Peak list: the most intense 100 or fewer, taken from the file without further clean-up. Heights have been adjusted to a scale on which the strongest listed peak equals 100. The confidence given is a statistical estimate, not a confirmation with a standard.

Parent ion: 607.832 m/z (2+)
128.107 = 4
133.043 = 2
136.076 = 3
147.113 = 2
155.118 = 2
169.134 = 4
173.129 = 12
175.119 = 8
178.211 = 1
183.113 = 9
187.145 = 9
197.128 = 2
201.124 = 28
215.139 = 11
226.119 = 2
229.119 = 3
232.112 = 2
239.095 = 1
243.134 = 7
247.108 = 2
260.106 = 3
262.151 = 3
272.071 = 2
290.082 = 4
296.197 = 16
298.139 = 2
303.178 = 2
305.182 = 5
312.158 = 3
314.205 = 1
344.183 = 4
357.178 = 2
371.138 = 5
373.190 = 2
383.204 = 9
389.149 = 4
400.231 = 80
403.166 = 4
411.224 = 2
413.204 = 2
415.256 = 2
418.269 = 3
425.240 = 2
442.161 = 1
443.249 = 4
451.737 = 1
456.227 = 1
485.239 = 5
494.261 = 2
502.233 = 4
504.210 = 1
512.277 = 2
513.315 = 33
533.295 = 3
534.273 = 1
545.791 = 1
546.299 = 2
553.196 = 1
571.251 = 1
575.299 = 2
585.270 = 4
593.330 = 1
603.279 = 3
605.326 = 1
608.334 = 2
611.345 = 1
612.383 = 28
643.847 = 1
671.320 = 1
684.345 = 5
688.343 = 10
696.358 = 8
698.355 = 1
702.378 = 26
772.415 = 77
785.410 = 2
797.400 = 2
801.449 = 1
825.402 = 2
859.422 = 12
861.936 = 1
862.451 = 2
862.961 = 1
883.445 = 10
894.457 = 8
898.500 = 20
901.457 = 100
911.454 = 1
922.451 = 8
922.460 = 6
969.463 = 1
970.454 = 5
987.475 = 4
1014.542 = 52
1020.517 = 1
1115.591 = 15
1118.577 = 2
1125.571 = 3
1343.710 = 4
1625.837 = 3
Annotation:
  175.119 y1 +R
  303.178 y2 +Q
  400.231 y3 +P
  513.315 y4 +I
  612.383 y5 +V
  772.415 y6 +C[Carbamidomethyl]
  901.457 y7 +E
  1014.542 y8 +I
  1115.591 y9 +T
  201.124 b2 +VT
  314.205 b3 +I
  443.249 b4 +E
  603.279 b5 +C[Carbamidomethyl]
  383.204 y3-17
  883.445 y7-18
  183.113 b2-18
  296.197 b3-18
  425.240 b4-18
  585.270 b5-18
  684.345 b6-18
  173.129 a2
  415.256 a4
  187.145 int. TI-28
  197.128 int. TI-18
  215.139 int. TI
  226.119 int. PQ
  232.112 int. C[Carbamidomethyl]V-28
  243.134 int. IE
  260.106 int. C[Carbamidomethyl]V
  272.071 int. EC[Carbamidomethyl]-18
  290.082 int. EC[Carbamidomethyl]
  344.183 int. TIE
  371.138 int. EC[Carbamidomethyl]V-18
  373.190 int. C[Carbamidomethyl]VI
  389.149 int. EC[Carbamidomethyl]V
  403.166 int. IEC[Carbamidomethyl]
  502.233 int. IEC[Carbamidomethyl]V
  504.210 int. TIEC[Carbamidomethyl]
  133.043 C(cam) immonium
Leading candidate: VTIEC[Carbamidomethyl]VIPQR [0.99]
Mods: carbamidomethylation on C5
Theoretical neutral mass: 1213.6489 Da
Matched intensity: 73%
Stretches of unproven order: none

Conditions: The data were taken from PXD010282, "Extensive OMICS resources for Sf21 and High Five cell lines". Organisms in this study: Spodoptera frugiperda and Trichoplusia ni. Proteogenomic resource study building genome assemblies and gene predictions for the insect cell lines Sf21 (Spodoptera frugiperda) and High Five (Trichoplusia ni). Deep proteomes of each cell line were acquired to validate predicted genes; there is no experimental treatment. Sample conditions: strain: High Five; material: cells; extract: tryptic peptides, high pH reversed-phase prefractionated; method: MaxQuant Andromeda peak list, HCD FTMS. Digestion of the proteins employed trypsin. Peaks come from MaxQuant's processed lists, in which most multiply charged fragments are given as 1+.